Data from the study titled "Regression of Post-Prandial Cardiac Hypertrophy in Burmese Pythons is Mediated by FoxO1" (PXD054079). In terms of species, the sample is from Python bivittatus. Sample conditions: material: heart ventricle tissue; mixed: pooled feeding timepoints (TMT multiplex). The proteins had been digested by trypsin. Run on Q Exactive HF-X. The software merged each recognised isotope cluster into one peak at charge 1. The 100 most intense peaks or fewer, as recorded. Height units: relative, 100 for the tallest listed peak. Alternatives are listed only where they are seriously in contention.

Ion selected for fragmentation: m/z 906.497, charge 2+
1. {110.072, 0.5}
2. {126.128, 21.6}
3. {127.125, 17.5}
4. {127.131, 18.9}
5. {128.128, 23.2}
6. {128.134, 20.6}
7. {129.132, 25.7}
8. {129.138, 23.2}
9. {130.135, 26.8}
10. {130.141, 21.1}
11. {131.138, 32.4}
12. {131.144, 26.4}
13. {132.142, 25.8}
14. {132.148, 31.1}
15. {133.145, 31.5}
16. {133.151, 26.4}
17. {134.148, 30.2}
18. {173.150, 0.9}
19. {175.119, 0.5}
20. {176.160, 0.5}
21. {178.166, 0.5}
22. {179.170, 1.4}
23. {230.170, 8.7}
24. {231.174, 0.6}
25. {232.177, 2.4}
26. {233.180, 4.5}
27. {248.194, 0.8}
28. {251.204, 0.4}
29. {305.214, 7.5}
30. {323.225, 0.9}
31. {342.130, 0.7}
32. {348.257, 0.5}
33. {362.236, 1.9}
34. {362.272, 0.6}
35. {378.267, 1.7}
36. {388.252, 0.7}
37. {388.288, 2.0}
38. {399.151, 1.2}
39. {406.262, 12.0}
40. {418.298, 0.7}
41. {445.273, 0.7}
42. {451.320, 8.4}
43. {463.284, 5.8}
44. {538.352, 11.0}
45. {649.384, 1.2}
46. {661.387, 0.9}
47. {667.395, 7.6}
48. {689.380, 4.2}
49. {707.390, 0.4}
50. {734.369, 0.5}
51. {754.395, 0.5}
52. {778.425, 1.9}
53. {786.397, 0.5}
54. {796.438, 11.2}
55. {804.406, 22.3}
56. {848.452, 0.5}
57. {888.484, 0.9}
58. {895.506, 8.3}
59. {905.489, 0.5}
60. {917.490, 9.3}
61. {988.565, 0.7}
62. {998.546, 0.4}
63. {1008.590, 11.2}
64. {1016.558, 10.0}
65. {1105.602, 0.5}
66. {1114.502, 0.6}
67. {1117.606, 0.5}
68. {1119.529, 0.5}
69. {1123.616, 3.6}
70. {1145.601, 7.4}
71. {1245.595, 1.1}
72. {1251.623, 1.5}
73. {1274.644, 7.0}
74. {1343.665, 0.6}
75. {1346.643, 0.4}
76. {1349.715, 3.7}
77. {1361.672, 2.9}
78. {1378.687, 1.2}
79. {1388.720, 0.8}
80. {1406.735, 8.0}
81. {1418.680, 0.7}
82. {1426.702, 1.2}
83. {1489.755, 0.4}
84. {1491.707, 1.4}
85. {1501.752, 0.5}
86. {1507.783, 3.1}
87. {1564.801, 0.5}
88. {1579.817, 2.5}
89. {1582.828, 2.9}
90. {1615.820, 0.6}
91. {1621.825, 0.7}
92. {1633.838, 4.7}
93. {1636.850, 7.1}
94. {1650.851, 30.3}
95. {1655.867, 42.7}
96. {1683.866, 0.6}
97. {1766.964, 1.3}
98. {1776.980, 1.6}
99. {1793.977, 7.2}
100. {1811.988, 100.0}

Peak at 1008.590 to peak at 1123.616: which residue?
Difference 115.026, in line with aspartate (D) (residue mass 115.027).

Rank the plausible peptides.
[TMTpro]-TGPEDIVEESK[TMTpro]
Confidence: 0.99

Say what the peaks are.
451.320 y1, 538.352 y2, 667.395 y3, 796.438 y4, 895.506 y5, 1008.590 y6, 1123.616 y7, 1349.715 y9, 1406.735 y10, 406.262 b1, 463.284 b2, 689.380 b4, 804.406 b5, 917.490 b6, 1016.558 b7, 1145.601 b8, 1274.644 b9, 1361.672 b10, 649.384 y3-H2O, 778.425 y4-H2O, 1105.602 y7-H2O, 1388.720 y10-H2O, 445.273 b2-H2O, 786.397 b5-H2O, 998.546 b7-H2O, 1343.665 b10-H2O, 378.267 a1, 661.387 a4, 988.565 a7, 1117.606 a8, 1811.988 precursor, 342.130 int PED, 399.151 int GPED, 305.214 cleaved tag, 126.128 reporter, 127.125 reporter, 127.131 reporter, 128.128 reporter, 128.134 reporter, 129.132 reporter, 129.138 reporter, 130.135 reporter, 130.141 reporter, 131.138 reporter, 131.144 reporter, 132.142 reporter, 132.148 reporter, 133.145 reporter, 133.151 reporter, 134.148 reporter

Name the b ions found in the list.
b1, b2, b4, b5, b6, b7, b8, b9 and b10.

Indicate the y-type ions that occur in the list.
y1, y2, y3, y4, y5, y6, y7, y9 and y10.